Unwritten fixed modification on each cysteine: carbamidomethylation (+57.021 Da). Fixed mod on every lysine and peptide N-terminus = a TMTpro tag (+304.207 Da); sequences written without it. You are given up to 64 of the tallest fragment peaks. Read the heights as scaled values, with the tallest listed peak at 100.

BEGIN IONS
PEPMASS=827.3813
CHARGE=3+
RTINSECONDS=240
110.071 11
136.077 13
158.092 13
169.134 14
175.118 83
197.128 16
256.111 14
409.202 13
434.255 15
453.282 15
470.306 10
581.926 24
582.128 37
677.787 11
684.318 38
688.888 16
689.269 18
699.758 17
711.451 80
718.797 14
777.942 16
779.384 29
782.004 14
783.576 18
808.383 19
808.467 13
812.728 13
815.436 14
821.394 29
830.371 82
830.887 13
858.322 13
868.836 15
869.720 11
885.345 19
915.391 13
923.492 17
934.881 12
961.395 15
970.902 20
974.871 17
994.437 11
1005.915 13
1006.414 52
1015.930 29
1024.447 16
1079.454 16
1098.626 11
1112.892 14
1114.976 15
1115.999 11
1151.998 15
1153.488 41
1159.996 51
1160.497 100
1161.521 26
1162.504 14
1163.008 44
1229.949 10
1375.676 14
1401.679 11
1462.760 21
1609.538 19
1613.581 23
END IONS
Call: EQSGDYECSASNDVAAPVVR plus a sodium ion in place of a proton (+21.982 Da), site not determined
How sure: 40%
Fragment assignments: 136.077: immonium Y | 158.092: y1-NH3 | 175.118: y1 | 434.255: b1 | 453.282: y4-NH3 | 470.306: y4 | 684.318: y13(2+) | 711.451: y7 | 821.394: b5 | 830.371: y15(2+)

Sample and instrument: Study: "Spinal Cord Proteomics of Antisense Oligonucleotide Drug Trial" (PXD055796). Sample: Homo sapiens. Conditions of this sample: run type: fraction series; material: spinal cord tissue; extract: high-pH reversed-phase peptide fraction; fraction: 25. The digesting enzyme was trypsin. The mass spectrometer used was Orbitrap Astral, with HCD as the fragmentation method.